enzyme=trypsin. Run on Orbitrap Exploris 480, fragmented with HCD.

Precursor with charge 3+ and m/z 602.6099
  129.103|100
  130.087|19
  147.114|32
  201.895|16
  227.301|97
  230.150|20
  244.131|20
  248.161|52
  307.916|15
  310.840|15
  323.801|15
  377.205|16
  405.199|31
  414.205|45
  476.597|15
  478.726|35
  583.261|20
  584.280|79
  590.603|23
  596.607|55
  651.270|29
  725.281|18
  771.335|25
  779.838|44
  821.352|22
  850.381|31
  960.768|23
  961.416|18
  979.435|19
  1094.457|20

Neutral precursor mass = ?
1804.808 Da, the result of (m/z minus 1.00728) times 3.

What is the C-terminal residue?
That is lysine (K).

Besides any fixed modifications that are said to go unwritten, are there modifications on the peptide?
No.

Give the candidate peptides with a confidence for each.
RPGTGDKDEDDDKETK (0.99)

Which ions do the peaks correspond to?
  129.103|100 [y1-H2O]
  130.087|19 [y1-NH3]
  147.114|32 [y1]
  201.895|16 [?]
  227.301|97 [?]
  230.150|20 [y2-H2O]
  244.131|20 [int(DK)]
  248.161|52 [y2]
  307.916|15 [?]
  310.840|15 [?]
  323.801|15 [?]
  377.205|16 [y3]
  405.199|31 [b8-H2O²⁺]
  414.205|45 [b8²⁺]
  476.597|15 [?]
  478.726|35 [b9²⁺]
  583.261|20 [?]
  584.280|79 [b6]
  590.603|23 [?]
  596.607|55 [p-H2O³⁺]
  651.270|29 [b12²⁺]
  725.281|18 [?]
  771.335|25 [?]
  779.838|44 [b14²⁺]
  821.352|22 [b15-H2O²⁺]
  850.381|31 [y7]
  960.768|23 [?]
  961.416|18 [y8-H2O]
  979.435|19 [y8]
  1094.457|20 [y9]

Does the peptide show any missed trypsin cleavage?
2, namely after K7 and K13.

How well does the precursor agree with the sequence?
Calculated m/z: 602.6098; error: +0.2 ppm.

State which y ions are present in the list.
y1, y2, y3, y7, y8 and y9.

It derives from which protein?
Inositol hexakisphosphate and diphosphoinositol-pentakisphosphate kinase VIP1 (VIP1, F4J8C6), residues 841 to 856 (other genes whose proteins hold it: 3).